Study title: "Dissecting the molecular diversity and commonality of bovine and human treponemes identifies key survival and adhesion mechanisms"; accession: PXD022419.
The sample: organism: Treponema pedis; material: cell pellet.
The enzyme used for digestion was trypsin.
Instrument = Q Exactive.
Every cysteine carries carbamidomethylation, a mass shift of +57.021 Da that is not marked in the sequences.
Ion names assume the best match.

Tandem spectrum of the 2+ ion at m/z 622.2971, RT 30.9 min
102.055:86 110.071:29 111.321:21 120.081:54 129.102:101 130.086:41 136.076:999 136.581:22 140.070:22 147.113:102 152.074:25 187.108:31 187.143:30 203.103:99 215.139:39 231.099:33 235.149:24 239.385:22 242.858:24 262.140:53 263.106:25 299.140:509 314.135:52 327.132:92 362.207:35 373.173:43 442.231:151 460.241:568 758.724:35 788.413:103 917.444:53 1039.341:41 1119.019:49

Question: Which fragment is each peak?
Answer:
147.113 → y1
262.140 → y2
460.241 → y4
788.413 → y8
917.444 → y9
327.132 → b2
129.102 → y1-H2O
130.086 → y1-NH3
442.231 → y4-H2O
299.140 → a2
314.135 → internal PTD
102.055 → immonium E
136.076 → immonium Y

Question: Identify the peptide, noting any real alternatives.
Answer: YYEASGIPTDK
Match probability: 0.99

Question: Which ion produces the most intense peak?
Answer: m/z 136.076 is immonium Y: the immonium ion of tyrosine.

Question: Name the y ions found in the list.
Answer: y1, y2, y4, y8 and y9.

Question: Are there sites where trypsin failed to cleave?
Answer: No, none.

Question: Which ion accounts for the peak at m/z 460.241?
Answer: The m/z 460.241 peak is y4, meaning the last 4 residues (PTDK), charge 1+.